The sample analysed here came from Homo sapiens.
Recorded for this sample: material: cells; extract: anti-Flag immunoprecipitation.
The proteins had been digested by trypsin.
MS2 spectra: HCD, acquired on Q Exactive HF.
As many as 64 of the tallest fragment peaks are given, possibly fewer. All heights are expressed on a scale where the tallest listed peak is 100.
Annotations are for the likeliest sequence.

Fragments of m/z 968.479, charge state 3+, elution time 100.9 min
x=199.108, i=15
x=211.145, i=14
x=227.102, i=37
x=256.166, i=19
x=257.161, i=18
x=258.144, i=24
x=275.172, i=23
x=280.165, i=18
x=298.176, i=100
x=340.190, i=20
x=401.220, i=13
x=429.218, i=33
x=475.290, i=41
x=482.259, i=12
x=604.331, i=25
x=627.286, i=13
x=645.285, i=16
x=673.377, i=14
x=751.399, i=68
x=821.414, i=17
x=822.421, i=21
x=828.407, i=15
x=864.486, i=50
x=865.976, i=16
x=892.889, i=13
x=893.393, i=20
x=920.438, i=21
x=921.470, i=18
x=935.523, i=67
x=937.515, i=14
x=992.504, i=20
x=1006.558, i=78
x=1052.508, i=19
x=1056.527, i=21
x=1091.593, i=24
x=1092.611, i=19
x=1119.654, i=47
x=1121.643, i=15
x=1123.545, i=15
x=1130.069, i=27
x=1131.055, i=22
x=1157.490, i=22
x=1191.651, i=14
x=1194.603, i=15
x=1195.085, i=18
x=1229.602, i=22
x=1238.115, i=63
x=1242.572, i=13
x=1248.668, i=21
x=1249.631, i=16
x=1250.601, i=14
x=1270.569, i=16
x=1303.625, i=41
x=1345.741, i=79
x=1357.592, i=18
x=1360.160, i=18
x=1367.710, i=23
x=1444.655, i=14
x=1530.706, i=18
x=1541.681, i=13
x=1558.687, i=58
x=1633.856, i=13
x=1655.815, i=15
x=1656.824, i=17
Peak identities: -
Peptide candidates: no peptide assigned
Neutral mass: 2902.415 Da